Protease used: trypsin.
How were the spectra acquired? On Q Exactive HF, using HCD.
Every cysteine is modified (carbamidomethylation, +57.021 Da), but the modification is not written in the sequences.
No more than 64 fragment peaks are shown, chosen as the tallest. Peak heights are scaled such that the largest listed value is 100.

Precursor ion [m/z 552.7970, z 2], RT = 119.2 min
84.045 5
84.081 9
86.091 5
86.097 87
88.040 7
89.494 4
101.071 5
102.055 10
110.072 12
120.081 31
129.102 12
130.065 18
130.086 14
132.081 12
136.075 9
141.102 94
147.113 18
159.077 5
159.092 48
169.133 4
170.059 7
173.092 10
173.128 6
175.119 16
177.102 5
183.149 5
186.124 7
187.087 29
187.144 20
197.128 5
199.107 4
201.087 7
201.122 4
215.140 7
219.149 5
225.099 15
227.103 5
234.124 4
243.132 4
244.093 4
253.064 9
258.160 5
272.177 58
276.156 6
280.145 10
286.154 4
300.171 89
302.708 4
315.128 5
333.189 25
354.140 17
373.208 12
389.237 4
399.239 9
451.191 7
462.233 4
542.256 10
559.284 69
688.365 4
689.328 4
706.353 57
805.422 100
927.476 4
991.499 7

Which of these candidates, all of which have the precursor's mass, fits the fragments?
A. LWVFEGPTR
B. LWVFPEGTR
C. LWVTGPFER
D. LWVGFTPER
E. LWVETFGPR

B = LWVFPEGTR.

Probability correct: 99%
Peak labels:
| m/z | ion |
|---|---|
| 84.045 | immonium E-H2O |
| 86.097 | immonium L/I |
| 102.055 | immonium E |
| 120.081 | immonium F |
| 159.077 | int GT |
| 159.092 | immonium W |
| 175.119 | y1+ |
| 199.107 | int PE-CO |
| 227.103 | int PE |
| 258.160 | int WV-CO |
| 272.177 | a2+ |
| 280.145 | y5++ |
| 286.154 | int WV |
| 300.171 | b2+ |
| 333.189 | y3+ |
| 399.239 | b3+ |
| 462.233 | y4+ |
| 542.256 | y5-NH3+ |
| 559.284 | y5+ |
| 689.328 | y6-NH3+ |
| 706.353 | y6+ |
| 805.422 | y7+ |
| 991.499 | y8+ |